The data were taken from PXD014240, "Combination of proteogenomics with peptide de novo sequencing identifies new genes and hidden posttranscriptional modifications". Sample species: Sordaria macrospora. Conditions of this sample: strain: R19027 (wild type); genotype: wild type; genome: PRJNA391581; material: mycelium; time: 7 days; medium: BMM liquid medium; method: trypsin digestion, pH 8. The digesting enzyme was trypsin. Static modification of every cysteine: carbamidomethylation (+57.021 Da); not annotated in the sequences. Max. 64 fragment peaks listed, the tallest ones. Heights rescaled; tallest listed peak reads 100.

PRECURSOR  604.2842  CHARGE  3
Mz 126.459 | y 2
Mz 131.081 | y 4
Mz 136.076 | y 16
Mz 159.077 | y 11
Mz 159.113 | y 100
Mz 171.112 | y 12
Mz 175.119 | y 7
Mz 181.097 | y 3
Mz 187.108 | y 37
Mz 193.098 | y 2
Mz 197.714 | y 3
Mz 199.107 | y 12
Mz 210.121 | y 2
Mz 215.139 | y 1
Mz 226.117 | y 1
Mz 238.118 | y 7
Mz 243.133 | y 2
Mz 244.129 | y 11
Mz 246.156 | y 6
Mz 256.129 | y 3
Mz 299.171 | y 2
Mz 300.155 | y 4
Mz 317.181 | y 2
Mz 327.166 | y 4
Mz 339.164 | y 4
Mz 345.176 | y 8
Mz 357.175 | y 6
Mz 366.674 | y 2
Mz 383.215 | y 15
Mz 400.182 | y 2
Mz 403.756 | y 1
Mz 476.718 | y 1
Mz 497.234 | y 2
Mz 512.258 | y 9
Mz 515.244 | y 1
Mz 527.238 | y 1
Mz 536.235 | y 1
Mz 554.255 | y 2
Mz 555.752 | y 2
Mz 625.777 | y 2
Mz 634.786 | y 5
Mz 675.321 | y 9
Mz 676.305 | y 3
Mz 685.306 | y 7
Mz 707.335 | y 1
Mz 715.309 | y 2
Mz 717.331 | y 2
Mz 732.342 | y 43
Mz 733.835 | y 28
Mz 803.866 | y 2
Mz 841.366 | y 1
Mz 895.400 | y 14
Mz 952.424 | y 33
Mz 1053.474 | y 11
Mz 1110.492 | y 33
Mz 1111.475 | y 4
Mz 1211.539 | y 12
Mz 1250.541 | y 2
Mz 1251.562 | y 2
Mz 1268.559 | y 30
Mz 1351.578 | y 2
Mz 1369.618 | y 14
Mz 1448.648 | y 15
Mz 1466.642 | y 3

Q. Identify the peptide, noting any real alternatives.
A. SVGTPTGTGTGYGYEHAR
How sure: very strong

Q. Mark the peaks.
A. 175.119 y1 +R; 246.156 y2 +A; 383.215 y3 +H; 512.258 y4 +E; 675.321 y5 +Y; 732.342 y6 +G; 366.674 y6^2+; 895.400 y7 +Y; 952.424 y8 +G; 476.718 y8^2+; 1053.474 y9 +T; 527.238 y9^2+; 1110.492 y10 +G; 555.752 y10^2+; 1211.539 y11 +T; 1268.559 y12 +G; 634.786 y12^2+; 1369.618 y13 +T; 685.306 y13^2+; 733.835 y14^2+ +P; 187.108 b2 +SV; 244.129 b3 +G; 345.176 b4 +T; 715.309 y6-17; 1250.541 y12-18; 625.777 y12-18^2+; 676.305 y13-18^2+; 1448.648 y14-18; 803.866 y16-18^2+; 226.117 b3-18; 327.166 b4-18; 159.113 a2; 317.181 a4; 131.081 internal GT-28; 159.077 internal GT; 171.112 internal TP-28; 181.097 internal TP-18; 199.107 internal TP; 238.118 internal GTP-18; 256.129 internal GTP; 300.155 internal TPT; 357.175 internal GTPT; 515.244 internal PTGTGT; 136.076 immonium Y

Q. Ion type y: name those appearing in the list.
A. y1, y2, y3, y4, y5, y6, y7, y8, y9, y10, y11, y12, y13 and y14.

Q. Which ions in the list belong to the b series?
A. b2, b3 and b4.

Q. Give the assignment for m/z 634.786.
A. The m/z 634.786 peak is y12^2+, meaning the last 12 residues (GTGTGYGYEHAR), charge 2+.